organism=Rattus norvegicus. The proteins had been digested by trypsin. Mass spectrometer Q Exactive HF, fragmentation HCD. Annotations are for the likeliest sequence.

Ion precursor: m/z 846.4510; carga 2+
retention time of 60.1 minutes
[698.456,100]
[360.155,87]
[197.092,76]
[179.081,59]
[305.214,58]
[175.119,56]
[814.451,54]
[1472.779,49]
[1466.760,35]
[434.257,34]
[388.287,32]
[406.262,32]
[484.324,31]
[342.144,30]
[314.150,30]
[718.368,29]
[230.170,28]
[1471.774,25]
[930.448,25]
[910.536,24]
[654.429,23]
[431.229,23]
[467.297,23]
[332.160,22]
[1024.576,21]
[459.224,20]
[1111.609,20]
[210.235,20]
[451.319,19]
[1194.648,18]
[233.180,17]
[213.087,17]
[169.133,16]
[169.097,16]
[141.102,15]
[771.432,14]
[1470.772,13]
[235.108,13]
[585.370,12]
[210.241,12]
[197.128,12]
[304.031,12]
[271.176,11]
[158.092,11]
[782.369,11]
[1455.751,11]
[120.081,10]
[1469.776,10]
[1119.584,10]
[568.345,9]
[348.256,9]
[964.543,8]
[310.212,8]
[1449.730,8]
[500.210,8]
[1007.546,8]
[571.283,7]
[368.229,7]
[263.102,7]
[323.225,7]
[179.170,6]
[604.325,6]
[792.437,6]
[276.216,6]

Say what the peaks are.
y1 +R 175.119 | y4 +PVL 484.324 | y5 +T 585.370 | y6 +I 698.456 | y8 +PD 910.536 | y9 +N 1024.576 | y10 +S 1111.609 | b1 +[+304.2071]-E 434.257 | b4 +M[+15.9949]SN 782.369 | y1-NH3 158.092 | y2-NH3 271.176 | y4-NH3 467.297 | y5-NH3 568.345 | y9-NH3 1007.546 | y11-CH4SO 1194.648 | b3-CH4SO 604.325 | b4-CH4SO 718.368 | b6-CH4SO 930.448 | a1 406.262 | parent-CH4SO 2+ 814.451 | int. PVL 310.212 | whole tag 305.214

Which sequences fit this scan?
[+304.2071]-EM[+15.9949]SNPDITPVLR, 99%

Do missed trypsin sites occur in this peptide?
None.

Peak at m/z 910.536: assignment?
At m/z 910.536 the ion is y8, which denotes the last 8 residues (PDITPVLR), charge 1+.